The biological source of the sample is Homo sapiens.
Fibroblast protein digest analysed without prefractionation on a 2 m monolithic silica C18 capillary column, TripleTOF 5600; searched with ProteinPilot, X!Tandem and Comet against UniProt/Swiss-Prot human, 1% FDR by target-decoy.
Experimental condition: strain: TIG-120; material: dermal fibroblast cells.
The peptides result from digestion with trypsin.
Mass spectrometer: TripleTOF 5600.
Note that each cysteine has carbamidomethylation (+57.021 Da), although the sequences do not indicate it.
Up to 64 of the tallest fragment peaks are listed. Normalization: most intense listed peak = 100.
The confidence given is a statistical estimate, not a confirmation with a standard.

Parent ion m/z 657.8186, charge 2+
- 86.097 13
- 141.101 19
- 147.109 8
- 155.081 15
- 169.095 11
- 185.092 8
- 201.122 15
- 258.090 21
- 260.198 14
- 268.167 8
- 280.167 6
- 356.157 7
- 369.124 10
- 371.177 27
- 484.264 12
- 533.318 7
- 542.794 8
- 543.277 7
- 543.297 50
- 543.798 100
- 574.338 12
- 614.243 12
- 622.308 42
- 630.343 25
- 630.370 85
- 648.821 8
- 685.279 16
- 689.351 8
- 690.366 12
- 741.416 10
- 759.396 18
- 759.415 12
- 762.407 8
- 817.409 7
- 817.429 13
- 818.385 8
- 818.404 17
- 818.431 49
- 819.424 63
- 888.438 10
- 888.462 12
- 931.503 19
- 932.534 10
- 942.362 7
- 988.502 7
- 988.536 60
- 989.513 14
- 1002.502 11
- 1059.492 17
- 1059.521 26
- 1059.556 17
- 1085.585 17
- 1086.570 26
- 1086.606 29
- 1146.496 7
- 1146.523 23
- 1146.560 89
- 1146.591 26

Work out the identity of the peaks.
260.198 y2+ +LK | 533.318 y4+ +CL | 630.370 y5+ +P | 759.415 y6+ +E | 888.438 y7+ +E | 1002.502 y8+ +N | 1059.521 y9+ +G | 1146.560 y10+ +S | 622.308 y11++ +P | 169.095 b2+ +AP | 685.279 b7+ | 942.362 b9+ +PC | 741.416 y6-H2O+ | 141.101 a2+ | 648.821 prec-H2O++ | 356.157 int. PSGN | 371.177 int. PCL | 484.264 int. PCLL | 614.243 int. PSGNEE | 86.097 immonium L/I

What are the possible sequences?
#1 APSGNEEPCLLK [99%]

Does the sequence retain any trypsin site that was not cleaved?
Zero.

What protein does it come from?
Filamin-C (FLNC, Q14315), residues 1983 to 1994.